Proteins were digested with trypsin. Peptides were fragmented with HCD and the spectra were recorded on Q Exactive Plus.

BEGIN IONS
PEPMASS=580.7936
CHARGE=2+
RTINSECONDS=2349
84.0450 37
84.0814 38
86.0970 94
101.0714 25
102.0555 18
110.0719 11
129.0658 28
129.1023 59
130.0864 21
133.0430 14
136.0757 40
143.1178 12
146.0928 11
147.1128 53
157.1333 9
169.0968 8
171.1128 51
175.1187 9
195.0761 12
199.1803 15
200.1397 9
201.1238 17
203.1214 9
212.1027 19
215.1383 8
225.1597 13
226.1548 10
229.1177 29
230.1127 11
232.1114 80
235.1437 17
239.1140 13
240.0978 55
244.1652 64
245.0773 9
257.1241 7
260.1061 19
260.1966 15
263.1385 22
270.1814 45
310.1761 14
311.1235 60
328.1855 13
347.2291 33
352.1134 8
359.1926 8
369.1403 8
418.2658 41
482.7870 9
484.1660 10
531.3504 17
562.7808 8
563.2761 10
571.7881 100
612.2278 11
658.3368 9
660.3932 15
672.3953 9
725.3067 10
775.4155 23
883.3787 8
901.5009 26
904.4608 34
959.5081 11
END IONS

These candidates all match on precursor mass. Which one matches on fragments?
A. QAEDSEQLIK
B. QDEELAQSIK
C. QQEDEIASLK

C

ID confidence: very high
Fragment annotation:
m/z 84.0450: immonium E-H2O
m/z 84.0814: immonium K-NH3
m/z 86.0970: immonium L/I
m/z 101.0714: a(1)
m/z 102.0555: immonium E
m/z 129.1023: y(1)-H2O
m/z 130.0864: y(1)-NH3
m/z 147.1128: y(1)
m/z 239.1140: b(2)-H2O
m/z 240.0978: b(2)-NH3
m/z 257.1241: b(2)
m/z 260.1966: y(2)
m/z 347.2291: y(3)
m/z 369.1403: b(3)-NH3
m/z 418.2658: y(4)
m/z 484.1660: b(4)-NH3
m/z 531.3504: y(5)
m/z 571.7881: precursor-H2O^2+
m/z 612.2278: b(5)-H2O
m/z 660.3932: y(6)
m/z 725.3067: b(6)-H2O
m/z 775.4155: y(7)
m/z 883.3787: b(8)-H2O
m/z 904.4608: y(8)